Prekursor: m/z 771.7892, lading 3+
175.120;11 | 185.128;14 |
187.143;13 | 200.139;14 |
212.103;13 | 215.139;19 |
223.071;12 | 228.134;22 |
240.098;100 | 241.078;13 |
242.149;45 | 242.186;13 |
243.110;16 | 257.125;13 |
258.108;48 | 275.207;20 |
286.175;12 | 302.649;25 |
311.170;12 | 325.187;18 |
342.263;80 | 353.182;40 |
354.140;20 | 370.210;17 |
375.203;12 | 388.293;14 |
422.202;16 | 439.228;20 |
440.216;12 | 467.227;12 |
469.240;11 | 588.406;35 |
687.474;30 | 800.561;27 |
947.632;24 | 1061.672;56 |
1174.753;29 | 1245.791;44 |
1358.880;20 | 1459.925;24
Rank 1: EQLQQNITLAINFLVSLLKK, 99%
Theoretical neutral mass: 2312.3468 Da
Precursor error: -0.4 ppm
Share of listed intensity explained: 74%
Backbone bonds with an ion: 12 of 19
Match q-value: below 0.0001
Species: Echinococcus multilocularis
Neutral mass: 2312.346 Da
Order taken from the database: E1-Q2, L3-I7, S16-L17
Assigned peaks: LA internal (185.128), IT-CO internal (187.143), NI-CO internal (200.139), IT internal (215.139), NI internal (228.134), b2-H2O (240.098), b2-NH3 (241.078), QL internal (242.149), LK internal (242.186), QN internal (243.110), QQ internal (257.125), b2 (258.108), y2 (275.207), TLA internal (286.175), b3-H2O (353.182), QLQ internal (370.210), INF internal (375.203), y3 (388.293), y5 (588.406), y6 (687.474), y7 (800.561), y8 (947.632), y9 (1061.672), y10 (1174.753), y11 (1245.791), y12 (1358.880), y13 (1459.925)

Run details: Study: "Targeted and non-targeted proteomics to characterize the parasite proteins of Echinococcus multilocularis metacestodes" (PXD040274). This sample is of Echinococcus multilocularis origin. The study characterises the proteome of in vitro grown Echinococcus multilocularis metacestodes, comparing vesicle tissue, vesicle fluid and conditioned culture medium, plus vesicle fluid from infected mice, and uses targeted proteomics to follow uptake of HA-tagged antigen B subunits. Conditions of this sample: material: metacestode vesicle tissue; method: nanoLC C18, Q Exactive, data-dependent label-free. The digestion used trypsin. Peptide fragmentation: HCD.